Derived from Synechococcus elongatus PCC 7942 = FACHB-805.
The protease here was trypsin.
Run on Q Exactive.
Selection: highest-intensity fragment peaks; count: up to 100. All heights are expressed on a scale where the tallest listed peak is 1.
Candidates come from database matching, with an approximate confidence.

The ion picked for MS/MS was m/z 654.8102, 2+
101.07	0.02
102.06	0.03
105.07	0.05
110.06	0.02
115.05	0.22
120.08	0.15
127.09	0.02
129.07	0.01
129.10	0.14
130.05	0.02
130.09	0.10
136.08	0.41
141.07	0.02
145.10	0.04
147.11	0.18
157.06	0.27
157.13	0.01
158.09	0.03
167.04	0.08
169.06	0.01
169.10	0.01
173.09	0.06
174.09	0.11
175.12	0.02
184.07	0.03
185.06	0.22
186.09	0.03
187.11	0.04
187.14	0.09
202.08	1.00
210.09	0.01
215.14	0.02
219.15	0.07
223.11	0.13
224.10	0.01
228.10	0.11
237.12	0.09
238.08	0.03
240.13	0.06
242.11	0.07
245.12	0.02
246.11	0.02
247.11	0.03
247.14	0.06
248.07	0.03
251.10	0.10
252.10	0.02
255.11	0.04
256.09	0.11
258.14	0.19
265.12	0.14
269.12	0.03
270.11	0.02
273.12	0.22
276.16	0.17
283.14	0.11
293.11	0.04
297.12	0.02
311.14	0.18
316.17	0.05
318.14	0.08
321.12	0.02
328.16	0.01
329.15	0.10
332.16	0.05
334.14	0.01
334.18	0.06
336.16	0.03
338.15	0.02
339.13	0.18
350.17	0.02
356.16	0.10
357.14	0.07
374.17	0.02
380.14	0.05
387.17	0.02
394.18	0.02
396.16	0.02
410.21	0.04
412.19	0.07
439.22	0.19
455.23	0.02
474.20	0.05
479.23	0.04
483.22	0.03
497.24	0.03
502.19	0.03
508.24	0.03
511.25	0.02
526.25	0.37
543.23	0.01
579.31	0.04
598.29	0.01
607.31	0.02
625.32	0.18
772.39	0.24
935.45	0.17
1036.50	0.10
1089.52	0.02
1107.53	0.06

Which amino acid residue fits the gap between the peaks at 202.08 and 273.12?
The separation is 71.04, consistent with alanine (A) at residue mass 71.04.

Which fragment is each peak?
147.11 y1, 276.16 y2, 439.22 y3, 526.25 y4, 625.32 y5, 772.39 y6, 935.45 y7, 1036.50 y8, 1107.53 y9, 202.08 b2, 273.12 b3, 374.17 b4, 129.10 y1-H2O, 130.09 y1-NH3, 258.14 y2-H2O, 508.24 y4-H2O, 607.31 y5-H2O, 1089.52 y9-H2O, 184.07 b2-H2O, 185.06 b2-NH3, 255.11 b3-H2O, 256.09 b3-NH3, 356.16 b4-H2O, 357.14 b4-NH3, 174.09 a2, 245.12 a3, 145.10 int(AT-CO), 158.09 int(NA-CO), 169.10 int(VS-H2O), 173.09 int(AT), 186.09 int(NA), 187.11 int(VS), 219.15 int(FV-CO), 223.11 int(SY-CO), 237.12 int(TY-CO), 247.11 int(TY-H2O), 247.14 int(FV), 251.10 int(SY), 265.12 int(TY), 283.14 int(YF-CO), 293.11 int(YE), 311.14 int(YF), 316.17 int(FVS-H2O), 318.14 int(ATY-H2O), 332.16 int(VSY-H2O), 334.18 int(FVS), 336.16 int(ATY), 350.17 int(VSY), 380.14 int(SYE), 394.18 int(TYF-H2O), 410.21 int(YFV), 412.19 int(TYF), 483.22 int(ATYF), 497.24 int(YFVS), 511.25 int(TYFV), 102.06 imm(E), 120.08 imm(F), 136.08 imm(Y)

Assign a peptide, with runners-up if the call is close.
SNATYFVSYEK
P(correct): 99%

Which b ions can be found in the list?
b2, b3 and b4.

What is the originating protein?
Phycobilisome rod linker polypeptide (Synpcc7942_1049, Q31PE0), residues 242 to 252 (shared; other genes: 1).